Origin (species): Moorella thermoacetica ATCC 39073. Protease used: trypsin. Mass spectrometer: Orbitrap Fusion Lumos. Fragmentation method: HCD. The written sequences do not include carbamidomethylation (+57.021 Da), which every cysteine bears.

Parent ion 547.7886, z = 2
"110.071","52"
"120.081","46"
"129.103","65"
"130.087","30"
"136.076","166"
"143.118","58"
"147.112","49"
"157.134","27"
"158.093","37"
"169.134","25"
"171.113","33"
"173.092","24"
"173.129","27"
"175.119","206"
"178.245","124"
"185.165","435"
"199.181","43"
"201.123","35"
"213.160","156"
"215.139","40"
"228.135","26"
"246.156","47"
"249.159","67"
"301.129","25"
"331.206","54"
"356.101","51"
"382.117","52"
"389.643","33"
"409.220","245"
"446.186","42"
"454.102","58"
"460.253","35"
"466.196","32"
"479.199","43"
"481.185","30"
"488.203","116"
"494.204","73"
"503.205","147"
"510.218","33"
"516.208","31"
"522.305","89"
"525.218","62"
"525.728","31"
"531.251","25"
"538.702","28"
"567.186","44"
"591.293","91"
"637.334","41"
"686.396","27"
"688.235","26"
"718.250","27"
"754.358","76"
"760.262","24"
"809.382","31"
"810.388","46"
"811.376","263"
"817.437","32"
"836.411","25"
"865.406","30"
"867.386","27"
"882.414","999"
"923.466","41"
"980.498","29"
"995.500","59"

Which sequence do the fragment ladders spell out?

Precursor (2+) at m/z 547.7886: neutral mass 1093.563 Da.

y-ion series, C-terminus onward, starting at 19.018 (water plus a proton):
y1 175.119: +156.101 = R
y(n) 331.206: +156.087 = a mass that would fit R, or G + V
y(n) 460.253: +129.047 = E
y(n) 591.293: +131.040 = M
y(n) 754.358: +163.065 = Y
y(n) 811.376: +57.018 = G
y(n) 882.414: +71.038 = A
y(n) 995.500: +113.086 = L/I
The whole peptide (MH+) lies 99.07 above the last y ion, matching V

Combined: VLAGYME[156.087 Da]R. These steps give only the mass of each gap. L = Leu or Ile.

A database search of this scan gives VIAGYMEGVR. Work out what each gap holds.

156.087 Da is GV, whose residues add up to 156.090.
Calculated mass 1093.559 Da; observed 1093.563 Da.

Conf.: 0.99
Interpreted peaks: 136.08 immonium Y; 158.09 y1-NH3; 175.12 y1; 185.17 a2; 213.16 b2; 331.21 y3; 460.25 y4; 591.29 y5; 754.36 y6; 811.38 y7; 882.41 y8; 995.50 y9